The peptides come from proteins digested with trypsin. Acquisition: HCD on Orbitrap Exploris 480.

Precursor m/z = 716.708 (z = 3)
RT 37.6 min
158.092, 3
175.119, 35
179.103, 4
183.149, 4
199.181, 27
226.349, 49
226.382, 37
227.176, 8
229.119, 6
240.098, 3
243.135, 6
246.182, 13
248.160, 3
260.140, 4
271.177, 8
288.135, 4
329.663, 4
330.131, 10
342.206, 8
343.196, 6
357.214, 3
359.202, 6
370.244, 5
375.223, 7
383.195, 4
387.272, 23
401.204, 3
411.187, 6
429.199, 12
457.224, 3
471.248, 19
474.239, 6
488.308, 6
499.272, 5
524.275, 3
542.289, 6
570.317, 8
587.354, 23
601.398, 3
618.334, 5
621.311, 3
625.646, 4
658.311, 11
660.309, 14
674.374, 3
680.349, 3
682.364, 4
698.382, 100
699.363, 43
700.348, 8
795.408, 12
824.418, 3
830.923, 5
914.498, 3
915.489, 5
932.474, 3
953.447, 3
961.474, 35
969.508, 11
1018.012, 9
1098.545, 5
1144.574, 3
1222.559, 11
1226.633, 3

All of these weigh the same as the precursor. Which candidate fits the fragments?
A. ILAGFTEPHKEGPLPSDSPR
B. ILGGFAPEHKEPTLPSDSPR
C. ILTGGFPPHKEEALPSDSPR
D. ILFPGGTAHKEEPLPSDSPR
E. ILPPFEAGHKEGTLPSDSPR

(B)
b and y ions that find a matching peak: 8 for A, 14 for B, 8 for C, 8 for D and 8 for E.

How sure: 99%
Peak identities: 158.092 y1-NH3 | 175.119 y1 | 199.181 a2 | 227.176 b2 | 329.663 y6 2+ | 359.202 y3 | 474.239 y4 | 658.311 y6 | 680.349 b13-H2O 2+ | 682.364 y12 2+ | 795.408 y14 2+ | 830.923 y15 2+ | 961.474 y18 2+ | 969.508 y9 | 1018.012 y19 2+ | 1098.545 y10 | 1226.633 y11